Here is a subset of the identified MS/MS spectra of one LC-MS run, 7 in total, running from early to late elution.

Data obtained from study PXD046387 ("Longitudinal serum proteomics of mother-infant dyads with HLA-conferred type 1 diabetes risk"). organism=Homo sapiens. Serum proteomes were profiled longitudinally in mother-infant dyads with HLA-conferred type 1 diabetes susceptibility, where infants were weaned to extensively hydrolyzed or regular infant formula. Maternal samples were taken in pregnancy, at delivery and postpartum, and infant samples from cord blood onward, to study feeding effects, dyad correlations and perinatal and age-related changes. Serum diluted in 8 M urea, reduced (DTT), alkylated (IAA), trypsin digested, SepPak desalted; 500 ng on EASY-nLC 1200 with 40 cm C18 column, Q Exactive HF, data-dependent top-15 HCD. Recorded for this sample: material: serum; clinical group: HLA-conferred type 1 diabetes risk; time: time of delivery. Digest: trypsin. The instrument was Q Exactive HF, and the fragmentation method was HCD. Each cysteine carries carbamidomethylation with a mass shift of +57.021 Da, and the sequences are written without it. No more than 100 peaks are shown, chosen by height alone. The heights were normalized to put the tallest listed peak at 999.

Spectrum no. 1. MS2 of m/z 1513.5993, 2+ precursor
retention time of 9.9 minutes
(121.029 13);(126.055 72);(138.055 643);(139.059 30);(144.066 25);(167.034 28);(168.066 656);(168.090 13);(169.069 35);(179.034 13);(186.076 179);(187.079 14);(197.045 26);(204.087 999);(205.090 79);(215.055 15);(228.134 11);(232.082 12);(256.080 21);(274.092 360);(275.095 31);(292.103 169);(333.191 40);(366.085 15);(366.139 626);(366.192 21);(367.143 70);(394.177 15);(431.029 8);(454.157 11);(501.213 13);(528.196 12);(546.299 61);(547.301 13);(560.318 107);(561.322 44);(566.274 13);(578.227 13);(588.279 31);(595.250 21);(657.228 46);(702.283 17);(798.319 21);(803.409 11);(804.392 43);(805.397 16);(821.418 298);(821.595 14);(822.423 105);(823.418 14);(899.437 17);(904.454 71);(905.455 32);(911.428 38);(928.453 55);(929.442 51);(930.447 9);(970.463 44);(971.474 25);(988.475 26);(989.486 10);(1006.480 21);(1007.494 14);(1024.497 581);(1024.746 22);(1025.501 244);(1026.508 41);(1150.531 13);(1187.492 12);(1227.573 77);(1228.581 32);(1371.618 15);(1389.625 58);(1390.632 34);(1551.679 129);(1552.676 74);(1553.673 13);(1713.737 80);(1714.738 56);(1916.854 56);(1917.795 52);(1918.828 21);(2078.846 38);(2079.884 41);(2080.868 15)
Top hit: LISN[Glycan:HexNAc4Hex5NeuAc2]CSK (fairly high, 90%)
Precursor mass error: +0.1 ppm
Cleavages seen: 3 of 6
Assignments: 204.087 [oxonium HexNAc], 168.066 [oxonium HexNAc-2H2O], 138.055 [oxonium HexNAc fragment], 366.139 [oxonium HexHexNAc], 1024.497 [Y1], 274.092 [oxonium NeuAc-H2O], 821.418 [Y0], 1025.501 [Y1 isotope], 186.076 [oxonium HexNAc-H2O], 292.103 [oxonium NeuAc], 1551.679 [Y4], 822.423 [Y0 isotope], 1713.737 [Y5], 205.090 [oxonium HexNAc isotope], 1227.573 [Y2], 1552.676 [Y4 isotope], 367.143 [oxonium HexHexNAc isotope], 1389.625 [Y3], 1714.738 [Y5 isotope], 657.228 [oxonium HexHexNAcNeuAc], 1026.508 [Y1 2nd isotope], 169.069 [oxonium HexNAc-2H2O isotope], 1390.632 [Y3 isotope], 1228.581 [Y2 isotope], 275.095 [oxonium NeuAc-H2O isotope], 588.279 [b5], 139.059 [oxonium HexNAc fragment isotope], 144.066 [oxonium HexNAc fragment], 595.250 [y5], 394.177 [y3], 187.079 [oxonium HexNAc-H2O isotope], 1553.673 [Y4 2nd isotope], 578.227 [y5-NH3], 528.196 [oxonium Hex2HexNAc]

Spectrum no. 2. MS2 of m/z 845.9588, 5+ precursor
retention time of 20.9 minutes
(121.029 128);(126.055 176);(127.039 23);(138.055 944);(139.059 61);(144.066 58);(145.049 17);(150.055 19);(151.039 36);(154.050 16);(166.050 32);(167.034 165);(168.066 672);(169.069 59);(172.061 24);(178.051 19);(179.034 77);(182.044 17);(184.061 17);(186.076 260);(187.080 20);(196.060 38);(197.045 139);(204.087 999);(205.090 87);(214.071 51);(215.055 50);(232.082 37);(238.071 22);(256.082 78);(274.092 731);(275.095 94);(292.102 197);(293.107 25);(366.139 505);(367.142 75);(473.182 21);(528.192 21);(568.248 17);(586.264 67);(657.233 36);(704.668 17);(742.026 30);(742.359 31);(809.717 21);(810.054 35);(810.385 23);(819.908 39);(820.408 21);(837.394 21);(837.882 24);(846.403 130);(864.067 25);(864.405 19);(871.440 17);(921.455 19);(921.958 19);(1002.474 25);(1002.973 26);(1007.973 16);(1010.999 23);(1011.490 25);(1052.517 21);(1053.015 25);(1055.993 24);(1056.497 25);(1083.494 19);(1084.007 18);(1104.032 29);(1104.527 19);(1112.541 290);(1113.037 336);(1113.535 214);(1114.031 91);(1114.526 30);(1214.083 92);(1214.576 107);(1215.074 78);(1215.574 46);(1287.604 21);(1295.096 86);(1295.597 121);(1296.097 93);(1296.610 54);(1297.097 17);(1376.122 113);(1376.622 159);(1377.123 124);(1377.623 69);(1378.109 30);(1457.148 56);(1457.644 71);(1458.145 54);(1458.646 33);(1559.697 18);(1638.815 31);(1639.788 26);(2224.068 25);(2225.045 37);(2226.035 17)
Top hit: IPCSQPPQIEHGTIN[Glycan:HexNAc4Hex5NeuAc2]SSR (fairly high, 90%)
Precursor mass error: +1.3 ppm
Cleavages seen: 3 of 17
Protein's organism: Homo sapiens
Assignments: 204.087 [oxonium HexNAc], 138.055 [oxonium HexNAc fragment], 274.092 [oxonium NeuAc-H2O], 168.066 [oxonium HexNAc-2H2O], 366.139 [oxonium HexHexNAc], 1113.037 [Y1++ isotope], 1112.541 [Y1++], 186.076 [oxonium HexNAc-H2O], 1113.535 [Y1++ 2nd isotope], 292.102 [oxonium NeuAc], 1376.622 [Y4++ isotope], 1377.123 [Y4++ 2nd isotope], 1295.597 [Y3++ isotope], 1376.122 [Y4++], 1214.576 [Y2++ isotope], 275.095 [oxonium NeuAc-H2O isotope], 1296.097 [Y3++ 2nd isotope], 1214.083 [Y2++], 1114.031 [Y1++ 3rd isotope], 205.090 [oxonium HexNAc isotope], 1295.096 [Y3++], 1215.074 [Y2++ 2nd isotope], 367.142 [oxonium HexHexNAc isotope], 1457.644 [Y5++ isotope], 1377.623 [Y4++ 3rd isotope], 586.264 [b5], 139.059 [oxonium HexNAc fragment isotope], 169.069 [oxonium HexNAc-2H2O isotope], 144.066 [oxonium HexNAc fragment], 1457.148 [Y5++], 1296.610 [Y3++ 3rd isotope], 1458.145 [Y5++ 2nd isotope], 1215.574 [Y2++ 3rd isotope], 657.233 [oxonium HexHexNAcNeuAc], 810.054 [Y2+++ isotope], 1458.646 [Y5++ 3rd isotope], 742.359 [Y1+++ isotope], 742.026 [Y1+++], 2224.068 [Y1], 293.107 [oxonium NeuAc isotope], 1010.999 [Y0++], 810.385 [Y2+++ 2nd isotope], 528.192 [oxonium Hex2HexNAc], 809.717 [Y2+++], 1287.604 [b11], 473.182 [int. PCSQ], 187.080 [oxonium HexNAc-H2O isotope], 568.248 [b5-H2O], 871.440 [y8]

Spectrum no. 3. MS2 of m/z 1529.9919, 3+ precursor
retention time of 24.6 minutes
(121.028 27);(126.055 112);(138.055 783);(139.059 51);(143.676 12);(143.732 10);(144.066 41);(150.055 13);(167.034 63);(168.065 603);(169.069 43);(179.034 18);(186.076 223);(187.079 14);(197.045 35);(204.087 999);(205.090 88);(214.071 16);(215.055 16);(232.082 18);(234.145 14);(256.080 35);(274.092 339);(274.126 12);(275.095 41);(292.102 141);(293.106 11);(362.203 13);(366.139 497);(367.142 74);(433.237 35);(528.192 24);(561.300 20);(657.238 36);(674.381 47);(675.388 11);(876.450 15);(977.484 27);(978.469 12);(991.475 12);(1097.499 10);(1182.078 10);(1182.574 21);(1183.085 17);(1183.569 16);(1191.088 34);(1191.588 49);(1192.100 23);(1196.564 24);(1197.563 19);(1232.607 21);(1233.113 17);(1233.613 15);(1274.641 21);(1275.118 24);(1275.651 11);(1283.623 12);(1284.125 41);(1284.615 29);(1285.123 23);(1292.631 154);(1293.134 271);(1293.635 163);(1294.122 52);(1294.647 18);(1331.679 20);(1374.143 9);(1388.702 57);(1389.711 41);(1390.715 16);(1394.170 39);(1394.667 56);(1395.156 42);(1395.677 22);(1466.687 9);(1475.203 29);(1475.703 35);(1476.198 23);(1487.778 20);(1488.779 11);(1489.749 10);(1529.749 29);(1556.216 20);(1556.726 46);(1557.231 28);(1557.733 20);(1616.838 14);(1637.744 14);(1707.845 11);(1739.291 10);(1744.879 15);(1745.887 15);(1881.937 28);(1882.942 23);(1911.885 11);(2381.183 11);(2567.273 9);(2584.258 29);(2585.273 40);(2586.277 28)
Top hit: NN[Glycan:HexNAc4Hex5NeuAc2]ATVHEQVGGPSLTSDLQAQSK selected as M+2 (fairly high, 90%)
Cleavages seen: 13 of 22
Protein's organism: Homo sapiens
Assignments: 204.087 [oxonium HexNAc], 138.055 [oxonium HexNAc fragment], 168.065 [oxonium HexNAc-2H2O], 366.139 [oxonium HexHexNAc], 274.092 [oxonium NeuAc-H2O], 1293.134 [Y1++ isotope], 186.076 [oxonium HexNAc-H2O], 1293.635 [Y1++ 2nd isotope], 1292.631 [Y1++], 292.102 [oxonium NeuAc], 205.090 [oxonium HexNAc isotope], 367.142 [oxonium HexHexNAc isotope], 1388.702 [y14], 1394.667 [Y2++ isotope], 139.059 [oxonium HexNAc fragment isotope], 1191.588 [Y0++ isotope], 674.381 [y6], 1556.726 [Y4++ isotope], 169.069 [oxonium HexNAc-2H2O isotope], 1389.711 [y14 isotope], 144.066 [oxonium HexNAc fragment], 275.095 [oxonium NeuAc-H2O isotope], 2585.273 [Y1 isotope], 1394.170 [Y2++], 657.238 [oxonium HexHexNAcNeuAc], 1475.703 [Y3++ isotope], 433.237 [y4], 1191.088 [Y0++], 1475.203 [Y3++], 2584.258 [Y1], 1881.937 [y18], 2586.277 [Y1 2nd isotope], 1557.231 [Y4++ 2nd isotope], 977.484 [y9], 528.192 [oxonium Hex2HexNAc], 1476.198 [Y3++ 2nd isotope], 1882.942 [y18 isotope], 1274.641 [y12], 1487.778 [y15], 561.300 [y5], 1556.216 [Y4++], 1331.679 [y13], 1557.733 [Y4++ 3rd isotope], 1390.715 [y14 2nd isotope], 876.450 [y8], 1745.887 [y17 isotope], 1744.879 [y17], 234.145 [y2], 187.079 [oxonium HexNAc-H2O isotope], 362.203 [y3], 1275.651 [y12 isotope], 1488.779 [y15 isotope], 2381.183 [Y0], 675.388 [y6 isotope], 293.106 [oxonium NeuAc isotope]

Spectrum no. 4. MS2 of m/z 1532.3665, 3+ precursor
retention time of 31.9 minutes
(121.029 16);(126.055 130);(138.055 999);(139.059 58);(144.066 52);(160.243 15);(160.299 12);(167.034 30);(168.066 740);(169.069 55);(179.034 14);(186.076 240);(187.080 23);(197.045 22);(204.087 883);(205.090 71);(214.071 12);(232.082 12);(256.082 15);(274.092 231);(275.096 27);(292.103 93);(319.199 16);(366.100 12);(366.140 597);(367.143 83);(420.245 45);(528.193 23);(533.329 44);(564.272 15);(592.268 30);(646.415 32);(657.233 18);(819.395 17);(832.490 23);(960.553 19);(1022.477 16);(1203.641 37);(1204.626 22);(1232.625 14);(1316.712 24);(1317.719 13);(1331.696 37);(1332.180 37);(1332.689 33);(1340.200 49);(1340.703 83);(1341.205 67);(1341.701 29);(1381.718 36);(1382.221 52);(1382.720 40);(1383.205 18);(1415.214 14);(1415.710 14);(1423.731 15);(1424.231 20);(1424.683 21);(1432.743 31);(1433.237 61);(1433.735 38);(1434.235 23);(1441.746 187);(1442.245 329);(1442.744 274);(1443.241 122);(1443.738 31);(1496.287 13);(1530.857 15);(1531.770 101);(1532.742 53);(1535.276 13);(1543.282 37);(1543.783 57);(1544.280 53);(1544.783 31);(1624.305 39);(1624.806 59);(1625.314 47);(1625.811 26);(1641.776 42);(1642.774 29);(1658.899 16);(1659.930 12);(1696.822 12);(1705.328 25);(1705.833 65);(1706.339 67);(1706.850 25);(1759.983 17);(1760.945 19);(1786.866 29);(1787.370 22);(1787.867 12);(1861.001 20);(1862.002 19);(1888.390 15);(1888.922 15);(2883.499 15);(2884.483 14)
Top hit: MVSHHN[Glycan:HexNAc4Hex5NeuAc1]LTTGATLINEQWLLTTAK selected as M+2 (fairly high, 90%)
Cleavages seen: 12 of 23
Assignments: 138.055 [oxonium HexNAc fragment], 204.087 [oxonium HexNAc], 168.066 [oxonium HexNAc-2H2O], 366.140 [oxonium HexHexNAc], 1442.245 [Y1++ isotope], 1442.744 [Y1++ 2nd isotope], 186.076 [oxonium HexNAc-H2O], 274.092 [oxonium NeuAc-H2O], 1441.746 [Y1++], 1443.241 [Y1++ 3rd isotope], 292.103 [oxonium NeuAc], 1340.703 [Y0++ isotope], 367.143 [oxonium HexHexNAc isotope], 205.090 [oxonium HexNAc isotope], 1341.205 [Y0++ 2nd isotope], 1706.339 [Y4++ 2nd isotope], 1705.833 [Y4++ isotope], 1624.806 [Y3++ isotope], 139.059 [oxonium HexNAc fragment isotope], 1543.783 [Y2++ isotope], 169.069 [oxonium HexNAc-2H2O isotope], 1544.280 [Y2++ 2nd isotope], 144.066 [oxonium HexNAc fragment], 1340.200 [Y0++], 1625.314 [Y3++ 2nd isotope], 420.245 [y4], 533.329 [y5], 1624.305 [Y3++], 1543.282 [Y2++], 1203.641 [y10], 646.415 [y6], 1544.783 [Y2++ 3rd isotope], 592.268 [b5], 1341.701 [Y0++ 3rd isotope], 275.096 [oxonium NeuAc-H2O isotope], 1625.811 [Y3++ 3rd isotope], 1706.850 [Y4++ 3rd isotope], 1705.328 [Y4++], 1316.712 [y11], 528.193 [oxonium Hex2HexNAc], 832.490 [y7], 187.080 [oxonium HexNAc-H2O isotope], 1861.001 [y17], 1862.002 [y17 isotope], 960.553 [y8], 657.233 [oxonium HexHexNAcNeuAc], 1759.983 [y16], 819.395 [b7], 319.199 [y3], 1658.899 [y15], 564.272 [a5], 1317.719 [y11 isotope]

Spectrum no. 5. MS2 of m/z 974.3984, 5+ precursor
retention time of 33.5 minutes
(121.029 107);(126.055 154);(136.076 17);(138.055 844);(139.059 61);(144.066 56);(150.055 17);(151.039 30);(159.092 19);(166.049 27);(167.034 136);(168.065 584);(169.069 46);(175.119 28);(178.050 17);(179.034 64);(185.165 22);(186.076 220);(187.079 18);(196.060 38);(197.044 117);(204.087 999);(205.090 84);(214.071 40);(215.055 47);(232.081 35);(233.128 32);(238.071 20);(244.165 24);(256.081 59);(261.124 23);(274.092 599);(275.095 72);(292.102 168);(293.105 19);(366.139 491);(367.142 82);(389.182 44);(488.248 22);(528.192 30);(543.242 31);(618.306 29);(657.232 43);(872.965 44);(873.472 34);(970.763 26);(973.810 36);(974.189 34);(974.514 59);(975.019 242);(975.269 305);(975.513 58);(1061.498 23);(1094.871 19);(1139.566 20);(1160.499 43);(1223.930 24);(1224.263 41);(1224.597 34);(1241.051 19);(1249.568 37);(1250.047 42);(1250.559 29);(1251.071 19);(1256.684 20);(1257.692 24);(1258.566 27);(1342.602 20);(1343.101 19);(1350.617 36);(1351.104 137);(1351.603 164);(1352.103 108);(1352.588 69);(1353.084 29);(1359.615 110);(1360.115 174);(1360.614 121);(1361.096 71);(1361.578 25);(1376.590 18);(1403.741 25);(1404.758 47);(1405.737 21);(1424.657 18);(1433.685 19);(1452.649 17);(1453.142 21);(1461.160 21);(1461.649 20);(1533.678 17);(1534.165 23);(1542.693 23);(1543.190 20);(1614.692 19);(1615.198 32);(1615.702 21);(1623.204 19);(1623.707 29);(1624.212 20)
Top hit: QQQHLFGSNVTDCSGNFCLFR with an N-glycan of about 2353 Da, composition not settled (fairly high, 90%)
Assignments: 204.087 [oxonium HexNAc], 138.055 [oxonium HexNAc fragment], 168.065 [oxonium HexNAc-2H2O], 366.139 [oxonium HexHexNAc], 186.076 [oxonium HexNAc-H2O], 1360.115 [Y1++ isotope], 1360.614 [Y1++ 2nd isotope], 1359.615 [Y1++], 205.090 [oxonium HexNAc isotope], 367.142 [oxonium HexHexNAc isotope], 139.059 [oxonium HexNAc fragment isotope], 144.066 [oxonium HexNAc fragment], 169.069 [oxonium HexNAc-2H2O isotope], 1160.499 [y9], 528.192 [oxonium Hex2HexNAc], 618.306 [b5-NH3], 1623.707 [Y4++ isotope], 175.119 [y1], 1461.160 [Y2++], 1139.566 [b10], 1624.212 [Y4++ 2nd isotope], 1461.649 [Y2++ isotope], 1623.204 [Y4++], 187.079 [oxonium HexNAc-H2O isotope], 1376.590 [y11]

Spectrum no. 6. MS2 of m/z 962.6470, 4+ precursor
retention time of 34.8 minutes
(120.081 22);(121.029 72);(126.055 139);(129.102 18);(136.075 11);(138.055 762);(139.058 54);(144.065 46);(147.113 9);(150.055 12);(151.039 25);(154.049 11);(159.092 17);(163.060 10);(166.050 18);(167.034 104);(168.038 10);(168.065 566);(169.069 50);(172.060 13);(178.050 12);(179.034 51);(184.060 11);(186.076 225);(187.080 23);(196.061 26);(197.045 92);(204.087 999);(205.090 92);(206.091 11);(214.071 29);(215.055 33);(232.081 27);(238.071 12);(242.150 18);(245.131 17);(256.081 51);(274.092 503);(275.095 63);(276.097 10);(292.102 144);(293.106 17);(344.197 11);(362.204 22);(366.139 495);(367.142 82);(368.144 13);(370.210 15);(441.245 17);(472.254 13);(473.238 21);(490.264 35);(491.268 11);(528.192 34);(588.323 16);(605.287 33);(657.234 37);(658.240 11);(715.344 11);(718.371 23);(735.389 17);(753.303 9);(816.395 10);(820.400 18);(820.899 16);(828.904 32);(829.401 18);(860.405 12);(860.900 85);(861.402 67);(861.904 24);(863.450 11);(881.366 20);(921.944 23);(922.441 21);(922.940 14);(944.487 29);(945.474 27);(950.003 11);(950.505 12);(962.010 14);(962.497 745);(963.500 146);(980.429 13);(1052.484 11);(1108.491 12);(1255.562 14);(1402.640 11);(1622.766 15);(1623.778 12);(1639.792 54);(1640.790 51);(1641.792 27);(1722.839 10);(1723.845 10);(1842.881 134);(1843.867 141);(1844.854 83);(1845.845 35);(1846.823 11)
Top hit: AGLQAFFQVQECNK plus an N-glycan near 2206 Da; its composition is open, taking the precursor as the M+2 isotope peak (fairly high, 90%)
Assignments: 204.087 [oxonium HexNAc], 138.055 [oxonium HexNAc fragment], 168.065 [oxonium HexNAc-2H2O], 274.092 [oxonium NeuAc-H2O], 366.139 [oxonium HexHexNAc], 186.076 [oxonium HexNAc-H2O], 292.102 [oxonium NeuAc], 1842.881 [Y1], 205.090 [oxonium HexNAc isotope], 367.142 [oxonium HexHexNAc isotope], 275.095 [oxonium NeuAc-H2O isotope], 139.058 [oxonium HexNAc fragment isotope], 1639.792 [Y0], 1640.790 [Y0 isotope], 169.069 [oxonium HexNAc-2H2O isotope], 144.065 [oxonium HexNAc fragment], 657.234 [oxonium HexHexNAcNeuAc], 528.192 [oxonium Hex2HexNAc], 944.487 [b9-H2O], 945.474 [b9-NH3], 1641.792 [Y0 2nd isotope], 187.080 [oxonium HexNAc-H2O isotope], 921.944 [Y1++], 120.081 [Imm-F], 922.441 [Y1++ isotope], 820.400 [Y0++], 242.150 [b3], 129.102 [y1-H2O], 441.245 [b5], 293.106 [oxonium NeuAc isotope], 735.389 [b7], 588.323 [b6], 820.899 [Y0++ isotope], 370.210 [b4], 922.940 [Y1++ 2nd isotope], 368.144 [oxonium HexHexNAc 2nd isotope], 1052.484 [y8], 206.091 [oxonium HexNAc 2nd isotope], 863.450 [b8], 658.240 [oxonium HexHexNAcNeuAc isotope], 276.097 [oxonium NeuAc-H2O 2nd isotope]

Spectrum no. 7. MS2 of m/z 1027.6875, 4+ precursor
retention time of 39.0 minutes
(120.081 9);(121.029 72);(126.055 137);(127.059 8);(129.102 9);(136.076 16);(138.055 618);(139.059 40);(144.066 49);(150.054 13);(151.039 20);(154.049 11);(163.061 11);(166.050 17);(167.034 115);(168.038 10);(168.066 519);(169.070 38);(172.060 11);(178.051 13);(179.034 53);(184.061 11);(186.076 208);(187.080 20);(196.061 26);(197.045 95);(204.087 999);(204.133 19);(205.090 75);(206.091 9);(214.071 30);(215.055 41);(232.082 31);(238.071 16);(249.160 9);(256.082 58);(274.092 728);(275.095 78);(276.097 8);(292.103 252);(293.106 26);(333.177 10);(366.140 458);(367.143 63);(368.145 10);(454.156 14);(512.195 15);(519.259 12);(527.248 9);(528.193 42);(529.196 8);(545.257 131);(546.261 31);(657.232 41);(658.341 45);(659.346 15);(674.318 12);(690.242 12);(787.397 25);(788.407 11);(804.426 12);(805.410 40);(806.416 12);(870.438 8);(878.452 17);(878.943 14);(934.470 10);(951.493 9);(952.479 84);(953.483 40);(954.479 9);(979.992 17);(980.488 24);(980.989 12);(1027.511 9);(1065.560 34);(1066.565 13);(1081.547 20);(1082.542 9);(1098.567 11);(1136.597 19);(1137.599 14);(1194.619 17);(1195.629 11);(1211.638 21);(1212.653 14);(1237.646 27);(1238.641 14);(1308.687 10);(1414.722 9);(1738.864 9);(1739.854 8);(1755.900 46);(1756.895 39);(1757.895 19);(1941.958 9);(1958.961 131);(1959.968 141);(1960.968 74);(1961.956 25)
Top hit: YLGN[Glycan:HexNAc4Hex5Fuc1NeuAc2]ATAIFFLPDEGK selected as M+1 (fairly high, 90%)
Cleavages seen: 10 of 15
Protein's organism: Homo sapiens
Assignments: 204.087 [oxonium HexNAc], 274.092 [oxonium NeuAc-H2O], 138.055 [oxonium HexNAc fragment], 168.066 [oxonium HexNAc-2H2O], 366.140 [oxonium HexHexNAc], 292.103 [oxonium NeuAc], 186.076 [oxonium HexNAc-H2O], 1959.968 [Y1 isotope], 545.257 [y5], 1958.961 [Y1], 952.479 [y8], 275.095 [oxonium NeuAc-H2O isotope], 205.090 [oxonium HexNAc isotope], 1960.968 [Y1 2nd isotope], 367.143 [oxonium HexHexNAc isotope], 144.066 [oxonium HexNAc fragment], 1755.900 [Y0], 658.341 [y6], 528.193 [oxonium Hex2HexNAc], 657.232 [oxonium HexHexNAcNeuAc], 139.059 [oxonium HexNAc fragment isotope], 805.410 [y7], 953.483 [y8 isotope], 1756.895 [Y0 isotope], 169.070 [oxonium HexNAc-2H2O isotope], 1065.560 [y9], 546.261 [y5 isotope], 1237.646 [y11], 293.106 [oxonium NeuAc isotope], 1961.956 [Y1 3rd isotope], 787.397 [b8-NH3], 980.488 [Y1++ isotope], 1211.638 [b11], 187.080 [oxonium HexNAc-H2O isotope], 1081.547 [b10-NH3], 1136.597 [y10], 1757.895 [Y0 2nd isotope], 204.133 [y2], 878.452 [Y0++], 979.992 [Y1++], 1194.619 [b11-NH3], 136.076 [Imm-Y], 659.346 [y6 isotope], 512.195 [oxonium HexHexNAcFuc], 1238.641 [y11 isotope], 1137.599 [y10 isotope], 1066.565 [y9 isotope], 980.989 [Y1++ 2nd isotope], 804.426 [b8], 806.416 [y7 isotope], 674.318 [b7-NH3], 519.259 [b5], 1098.567 [b10], 788.407 [b8-NH3 isotope], 1195.629 [b11-NH3 isotope], 333.177 [y3], 1308.687 [b12], 934.470 [b9-NH3], 368.145 [oxonium HexHexNAc 2nd isotope], 954.479 [y8 2nd isotope], 206.091 [oxonium HexNAc 2nd isotope], 129.102 [y1-H2O], 1082.542 [b10-NH3 isotope], 529.196 [oxonium Hex2HexNAc isotope], 276.097 [oxonium NeuAc-H2O 2nd isotope]